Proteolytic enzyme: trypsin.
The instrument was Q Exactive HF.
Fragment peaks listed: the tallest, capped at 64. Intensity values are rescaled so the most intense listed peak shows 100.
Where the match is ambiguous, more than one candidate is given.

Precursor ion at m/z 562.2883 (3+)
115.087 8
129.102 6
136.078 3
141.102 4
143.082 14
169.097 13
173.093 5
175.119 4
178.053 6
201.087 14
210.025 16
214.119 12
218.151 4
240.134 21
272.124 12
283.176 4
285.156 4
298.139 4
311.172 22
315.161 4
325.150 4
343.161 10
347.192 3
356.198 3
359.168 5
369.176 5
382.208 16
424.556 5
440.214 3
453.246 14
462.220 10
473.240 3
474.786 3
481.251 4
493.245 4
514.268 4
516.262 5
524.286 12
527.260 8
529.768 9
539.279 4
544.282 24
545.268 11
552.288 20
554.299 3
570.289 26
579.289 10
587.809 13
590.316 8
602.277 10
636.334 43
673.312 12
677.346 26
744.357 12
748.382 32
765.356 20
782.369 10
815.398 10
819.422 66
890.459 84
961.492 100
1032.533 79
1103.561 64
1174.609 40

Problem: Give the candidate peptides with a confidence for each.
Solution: {"AAAEAPAAAAAAASKDEAK": "99%"}

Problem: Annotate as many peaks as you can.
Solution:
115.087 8 a2
129.102 6 y1-H2O
136.078 3 none
141.102 4 internal-AP-CO
143.082 14 b2
169.097 13 internal-AP
173.093 5 internal-AE-CO
175.119 4 none
178.053 6 none
201.087 14 internal-AE
210.025 16 none
214.119 12 b3
218.151 4 y2
240.134 21 internal-APA
272.124 12 internal-AAE
283.176 4 none
285.156 4 internal-AAAA
298.139 4 internal-EAP
311.172 22 internal-APAA
315.161 4 none
325.150 4 b4-H2O
343.161 10 b4
347.192 3 y3
356.198 3 none
359.168 5 none
369.176 5 internal-AEAP
382.208 16 internal-PAAAA
424.556 5 none
440.214 3 none
453.246 14 internal-PAAAAA
462.220 10 y4
473.240 3 none
474.786 3 none
481.251 4 y10^2+
493.245 4 b6-H2O
514.268 4 none
516.262 5 none
524.286 12 none
527.260 8 none
529.768 9 none
539.279 4 none
544.282 24 none
545.268 11 none
552.288 20 y12^2+
554.299 3 none
570.289 26 none
579.289 10 y13-NH3^2+
587.809 13 y13^2+
590.316 8 y5
602.277 10 none
636.334 43 y14^2+
673.312 12 none
677.346 26 y6
744.357 12 none
748.382 32 y7
765.356 20 none
782.369 10 none
815.398 10 none
819.422 66 y8
890.459 84 y9
961.492 100 y10
1032.533 79 y11
1103.561 64 y12
1174.609 40 y13